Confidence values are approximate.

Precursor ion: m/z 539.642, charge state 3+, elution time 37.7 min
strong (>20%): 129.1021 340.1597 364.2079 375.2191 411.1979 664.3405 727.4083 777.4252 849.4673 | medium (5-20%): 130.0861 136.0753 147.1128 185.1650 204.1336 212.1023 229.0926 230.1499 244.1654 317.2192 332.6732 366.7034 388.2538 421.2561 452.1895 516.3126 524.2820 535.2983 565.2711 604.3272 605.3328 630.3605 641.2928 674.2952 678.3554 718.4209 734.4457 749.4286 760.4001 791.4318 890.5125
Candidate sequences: {"VLAHNELLPNQAIGK": "99%"}
Formula: C72H121N21O21
Theoretical neutral mass: 1615.9046 Da
Bond coverage: 11 of 14
Order not fixed by the main ion series: V1-H4
Identified fragments: 727.4083 (y7) | 777.4252 (b7) | 364.2079 (y7²⁺) | 129.1021 (y1-H2O) | 664.3405 (b6) | 411.1979 (PNQA internal) | 340.1597 (PNQ internal) | 630.3605 (y6) | 147.1128 (y1) | 524.2820 (PNQAI internal) | 204.1336 (y2) | 749.4286 (a7) | 212.1023 (PN internal) | 130.0861 (y1-NH3) | 890.5125 (b8) | 388.2538 (y4) | 185.1650 (a2) | 516.3126 (y5) | 421.2561 (b4) | 760.4001 (b7-NH3) | 332.6732 (b6²⁺) | 317.2192 (y3) | 535.2983 (b5) | 452.1895 (AHNE internal)

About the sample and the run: The sample derives from Maribacter sp. MAR_2009_72. Sample conditions: strain: MAR_2009_72 (DSM 29384); material: cells; medium: HaHa_100V with 0.3 g/L casamino acids; treatment: galactose; dose: 2 g/L; time: harvest at OD600 0.25. Cleavage enzyme: trypsin. Acquisition: HCD on Q Exactive HF.